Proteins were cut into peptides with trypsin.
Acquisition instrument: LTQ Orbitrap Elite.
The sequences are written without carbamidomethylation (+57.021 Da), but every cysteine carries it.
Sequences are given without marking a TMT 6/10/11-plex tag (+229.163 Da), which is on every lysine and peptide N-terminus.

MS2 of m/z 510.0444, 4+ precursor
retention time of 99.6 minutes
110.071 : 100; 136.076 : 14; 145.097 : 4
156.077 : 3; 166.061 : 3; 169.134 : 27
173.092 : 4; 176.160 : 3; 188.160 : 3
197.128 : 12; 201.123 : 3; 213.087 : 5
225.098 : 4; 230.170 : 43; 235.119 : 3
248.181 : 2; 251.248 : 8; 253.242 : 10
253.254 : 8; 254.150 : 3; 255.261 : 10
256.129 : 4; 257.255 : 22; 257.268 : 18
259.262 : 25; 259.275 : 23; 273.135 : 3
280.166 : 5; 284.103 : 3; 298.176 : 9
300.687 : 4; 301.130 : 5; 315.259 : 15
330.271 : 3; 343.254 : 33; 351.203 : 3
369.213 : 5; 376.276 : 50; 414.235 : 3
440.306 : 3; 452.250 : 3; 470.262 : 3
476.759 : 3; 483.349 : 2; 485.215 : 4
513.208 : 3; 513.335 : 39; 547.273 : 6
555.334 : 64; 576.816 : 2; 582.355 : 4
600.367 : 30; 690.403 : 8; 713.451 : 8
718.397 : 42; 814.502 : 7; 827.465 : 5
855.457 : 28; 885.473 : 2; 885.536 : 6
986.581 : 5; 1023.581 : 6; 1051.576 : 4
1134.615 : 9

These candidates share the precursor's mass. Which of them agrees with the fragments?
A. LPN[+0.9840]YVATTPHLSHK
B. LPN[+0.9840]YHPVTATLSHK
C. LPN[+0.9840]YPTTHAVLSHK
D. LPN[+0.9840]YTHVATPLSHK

B

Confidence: confident
What each peak is:
  110.071 imm(H)
  555.334 b3
  376.276 y1
  230.170 intact tag
  718.397 b4
  513.335 y2
  343.254 b1
  600.367 y3
  855.457 b5
  169.134 int(PV-CO)
  315.259 a1
  136.076 imm(Y)
  197.128 int(PV)
  298.176 int(PVT)
  1134.615 b8-H2O
  713.451 y4
  690.403 a4
  814.502 y5
  885.536 y6
  1023.581 a7
  827.465 a5
  369.213 int(PVTA)
  986.581 y7
  213.087 int(PN[+0.9840])
  280.166 int(PVT-H2O)
  301.130 int(YH)
  300.687 y3 2+
  582.355 y3-H2O
  225.098 int(SH)
  173.092 int(TA)
  1051.576 b7
  145.097 int(TA-CO)
  513.208 int(PN[+0.9840]YH)
  235.119 int(HP)
  201.123 int(VT)
  440.306 b2
  273.135 int(YH-CO)
  476.759 b6 2+
  470.262 int(PVTAT)
  576.816 b8 2+